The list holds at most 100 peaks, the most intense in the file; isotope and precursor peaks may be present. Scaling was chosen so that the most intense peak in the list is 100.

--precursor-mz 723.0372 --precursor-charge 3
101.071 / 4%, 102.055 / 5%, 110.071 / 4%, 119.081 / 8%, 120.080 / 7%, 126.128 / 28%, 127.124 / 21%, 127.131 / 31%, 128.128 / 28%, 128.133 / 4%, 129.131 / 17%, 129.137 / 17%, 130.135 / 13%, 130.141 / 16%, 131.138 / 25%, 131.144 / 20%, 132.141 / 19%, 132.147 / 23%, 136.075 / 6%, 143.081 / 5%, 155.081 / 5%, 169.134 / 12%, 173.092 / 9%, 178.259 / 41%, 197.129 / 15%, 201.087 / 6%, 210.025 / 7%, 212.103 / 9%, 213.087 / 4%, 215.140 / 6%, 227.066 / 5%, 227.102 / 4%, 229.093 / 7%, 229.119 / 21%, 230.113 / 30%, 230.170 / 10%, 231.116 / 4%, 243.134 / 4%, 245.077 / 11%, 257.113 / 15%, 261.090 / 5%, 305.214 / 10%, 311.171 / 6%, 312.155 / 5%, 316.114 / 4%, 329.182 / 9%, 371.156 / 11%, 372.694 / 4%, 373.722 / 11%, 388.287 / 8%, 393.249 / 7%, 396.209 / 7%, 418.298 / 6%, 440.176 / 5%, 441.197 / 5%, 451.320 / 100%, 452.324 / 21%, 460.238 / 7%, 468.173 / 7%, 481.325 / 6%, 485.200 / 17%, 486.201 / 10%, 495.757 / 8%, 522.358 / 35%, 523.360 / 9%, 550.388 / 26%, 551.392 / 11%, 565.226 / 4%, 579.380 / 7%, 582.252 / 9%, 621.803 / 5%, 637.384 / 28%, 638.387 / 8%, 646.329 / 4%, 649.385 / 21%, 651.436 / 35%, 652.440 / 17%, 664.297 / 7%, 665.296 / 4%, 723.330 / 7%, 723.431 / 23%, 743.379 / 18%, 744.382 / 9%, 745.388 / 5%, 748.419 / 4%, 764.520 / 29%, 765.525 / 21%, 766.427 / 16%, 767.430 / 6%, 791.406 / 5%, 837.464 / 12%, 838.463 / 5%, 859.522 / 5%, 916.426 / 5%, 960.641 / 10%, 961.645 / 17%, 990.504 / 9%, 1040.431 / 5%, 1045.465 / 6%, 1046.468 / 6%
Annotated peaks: immonium Q at 101.071, immonium E at 102.055, reporter ion at 126.128, reporter ion at 127.124, reporter ion at 127.131, reporter ion at 128.128, reporter ion at 128.133, reporter ion at 129.131, reporter ion at 129.137, reporter ion at 130.135, reporter ion at 130.141, reporter ion at 131.138, reporter ion at 131.144, reporter ion at 132.141, reporter ion at 132.147, b2-H2O at 212.103, b2-NH3 at 213.087, b2 at 230.113, b2 iso1 at 231.116, cleaved tag at 305.214, b3-H2O at 311.171, b3-NH3 at 312.155, internal AED at 316.114, b3 at 329.182, y1 at 451.320, y1 iso1 at 452.324, y2 at 522.358, y2 iso1 at 523.360, y3 at 637.384, y3 iso1 at 638.387, y4-H2O at 748.419, y4 at 766.427, y4 iso1 at 767.430, y5 at 837.464, y5 iso1 at 838.463, b8 at 916.426, b9 at 1045.465, b9 iso1 at 1046.468
Call: TQVTELEDELTAAEDAK(tmtpro) (99%)
Chemical formula: C85[13C]7H152N20[15N]2O37
Theoretical neutral mass: 2166.0864 Da
Precursor mass error: +1.5 ppm
Share of listed intensity explained: 49%
Backbone bonds with an ion: 9 of 16
Protein match: Myosin-14 (Myh14, Q6URW6)
Species: Mus musculus
Order not shown by the fragments: T1-Q2, T4-D8, L10-A12

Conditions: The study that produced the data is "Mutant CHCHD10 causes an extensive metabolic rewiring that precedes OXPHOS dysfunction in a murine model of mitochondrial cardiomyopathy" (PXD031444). The sample is from Mus musculus. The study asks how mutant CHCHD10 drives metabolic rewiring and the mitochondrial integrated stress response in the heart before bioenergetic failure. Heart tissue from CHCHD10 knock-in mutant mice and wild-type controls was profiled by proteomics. Sample details: material: heart. The digest was prepared with trypsin. Spectra were recorded on Orbitrap Fusion Lumos using HCD fragmentation.